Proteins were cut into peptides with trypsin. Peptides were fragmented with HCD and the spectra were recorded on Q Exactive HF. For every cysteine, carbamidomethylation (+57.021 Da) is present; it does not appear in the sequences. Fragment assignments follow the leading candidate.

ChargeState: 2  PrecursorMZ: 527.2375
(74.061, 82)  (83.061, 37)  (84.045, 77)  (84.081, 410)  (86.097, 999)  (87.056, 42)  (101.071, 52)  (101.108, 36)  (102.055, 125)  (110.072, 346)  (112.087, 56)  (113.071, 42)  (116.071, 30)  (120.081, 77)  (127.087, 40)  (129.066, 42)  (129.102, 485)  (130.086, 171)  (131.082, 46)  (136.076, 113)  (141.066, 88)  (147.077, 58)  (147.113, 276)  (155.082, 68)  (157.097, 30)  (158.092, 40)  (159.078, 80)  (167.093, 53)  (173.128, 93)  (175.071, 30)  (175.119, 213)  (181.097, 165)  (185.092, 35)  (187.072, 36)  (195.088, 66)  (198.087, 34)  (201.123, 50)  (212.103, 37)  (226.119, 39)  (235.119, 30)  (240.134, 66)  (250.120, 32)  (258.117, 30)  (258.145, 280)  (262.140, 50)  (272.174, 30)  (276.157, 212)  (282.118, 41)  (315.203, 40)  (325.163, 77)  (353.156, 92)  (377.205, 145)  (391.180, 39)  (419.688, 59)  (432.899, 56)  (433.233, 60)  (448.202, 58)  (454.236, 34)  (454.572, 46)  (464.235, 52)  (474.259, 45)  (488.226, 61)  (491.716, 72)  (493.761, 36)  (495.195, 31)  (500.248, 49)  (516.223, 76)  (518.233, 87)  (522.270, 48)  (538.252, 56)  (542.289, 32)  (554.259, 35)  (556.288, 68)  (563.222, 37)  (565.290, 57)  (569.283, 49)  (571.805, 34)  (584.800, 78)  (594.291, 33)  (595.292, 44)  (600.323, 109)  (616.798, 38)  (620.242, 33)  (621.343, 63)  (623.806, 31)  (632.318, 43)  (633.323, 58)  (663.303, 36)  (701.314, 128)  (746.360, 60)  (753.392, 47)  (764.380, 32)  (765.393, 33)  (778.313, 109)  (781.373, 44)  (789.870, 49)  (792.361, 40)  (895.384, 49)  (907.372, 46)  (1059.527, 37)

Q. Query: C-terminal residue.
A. Lysine (K).

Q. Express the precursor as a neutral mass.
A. It comes to 1052.460 Da, via (m/z − 1.00728) × 2.

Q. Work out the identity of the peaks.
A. 147.113 (y1), 276.157 (y2), 391.180 (y3), 538.252 (y4), 701.314 (y5), 419.688 (y6 2+), 895.384 (y7), 448.202 (y7 2+), 491.716 (y8 2+), 159.078 (b2), 353.156 (b4), 516.223 (b5), 778.313 (b7), 907.372 (b8), 129.102 (y1-H2O), 130.086 (y1-NH3), 258.145 (y2-H2O), 141.066 (b2-H2O), 198.087 (b3-H2O), 131.082 (a2), 325.163 (a4), 488.226 (a5), 518.233 (p-H2O 2+), 282.118 (internal SGH), 563.222 (internal HYFD), 84.045 (immonium E-H2O), 84.081 (immonium K-NH3), 101.108 (immonium K), 102.055 (immonium E), 110.072 (immonium H), 120.081 (immonium F), 136.076 (immonium Y)

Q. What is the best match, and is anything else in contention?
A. ASGHYFDEK (99%)

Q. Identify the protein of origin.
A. Pre-mRNA cleavage complex 2 protein Pcf11 (PCF11, O94913), residues 1185 to 1193.

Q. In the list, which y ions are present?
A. y1, y2, y3, y4, y5, y6, y7 and y8.

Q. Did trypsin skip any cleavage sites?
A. Missed sites: 0.

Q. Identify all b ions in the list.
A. b2, b4, b5, b7 and b8.